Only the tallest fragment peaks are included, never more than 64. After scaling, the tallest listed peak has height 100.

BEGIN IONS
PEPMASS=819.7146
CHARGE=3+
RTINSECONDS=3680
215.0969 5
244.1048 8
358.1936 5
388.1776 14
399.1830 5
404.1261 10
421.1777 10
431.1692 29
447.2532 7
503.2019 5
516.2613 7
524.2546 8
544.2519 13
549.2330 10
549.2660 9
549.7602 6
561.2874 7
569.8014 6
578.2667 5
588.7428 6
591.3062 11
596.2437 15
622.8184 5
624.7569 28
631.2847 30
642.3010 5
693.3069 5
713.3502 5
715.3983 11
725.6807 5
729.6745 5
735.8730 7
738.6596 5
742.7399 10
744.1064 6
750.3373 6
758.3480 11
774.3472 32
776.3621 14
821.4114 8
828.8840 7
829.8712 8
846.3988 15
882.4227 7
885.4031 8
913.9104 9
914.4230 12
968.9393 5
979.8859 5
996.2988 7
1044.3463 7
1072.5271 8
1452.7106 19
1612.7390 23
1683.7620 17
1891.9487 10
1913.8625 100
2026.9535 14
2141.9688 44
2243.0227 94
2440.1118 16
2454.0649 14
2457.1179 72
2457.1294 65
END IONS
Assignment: unidentified
Measured neutral mass: 2456.122 Da

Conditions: Proteins were proteolysed with trypsin.